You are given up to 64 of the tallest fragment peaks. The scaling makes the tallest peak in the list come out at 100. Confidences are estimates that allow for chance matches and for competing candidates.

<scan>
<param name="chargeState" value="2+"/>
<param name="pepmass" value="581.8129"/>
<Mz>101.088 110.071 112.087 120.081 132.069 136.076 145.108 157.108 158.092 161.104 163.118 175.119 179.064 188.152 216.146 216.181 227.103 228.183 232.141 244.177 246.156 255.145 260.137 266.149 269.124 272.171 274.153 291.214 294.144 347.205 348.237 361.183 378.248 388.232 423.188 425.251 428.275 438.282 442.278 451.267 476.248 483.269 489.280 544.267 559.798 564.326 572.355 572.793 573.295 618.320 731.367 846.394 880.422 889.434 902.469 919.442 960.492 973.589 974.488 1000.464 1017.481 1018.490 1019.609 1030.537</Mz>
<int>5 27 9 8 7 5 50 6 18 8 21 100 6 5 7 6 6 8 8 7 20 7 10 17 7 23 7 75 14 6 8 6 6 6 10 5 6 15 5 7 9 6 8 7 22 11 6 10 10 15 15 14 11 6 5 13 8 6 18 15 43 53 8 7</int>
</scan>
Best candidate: [+144.1021]-VVQTDETAR (almost certain)
Mods: an iTRAQ 4-plex tag on the N-terminus | Molecular formula: C45[13C]3H83N14[15N]O18 | Error: +0.1 ppm | Intensity explained: 29% | Backbone bonds with an ion: 6 of 8 | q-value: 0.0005 | Protein match: Ubiquitin-like modifier-activating enzyme 6 (Uba6, Q8C7R4) | Neutral mass: 1161.611 Da
Fragment assignments:
* 112.087 = imm(R-NH3)
* 145.108 = intact tag
* 157.108 = y1-H2O
* 158.092 = y1-NH3
* 175.119 = y1
* 216.181 = a1
* 244.177 = b1
* 246.156 = y2
* 347.205 = y3
* 476.248 = y4
* 572.355 = b4
* 573.295 = p-NH3^2
* 919.442 = y8

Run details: The sample derives from Mus musculus. Conditions of this sample: material: sperm; itraq mix: Cmtm4 knockout and wild type. Digestion protease: trypsin. Spectra from Q Exactive.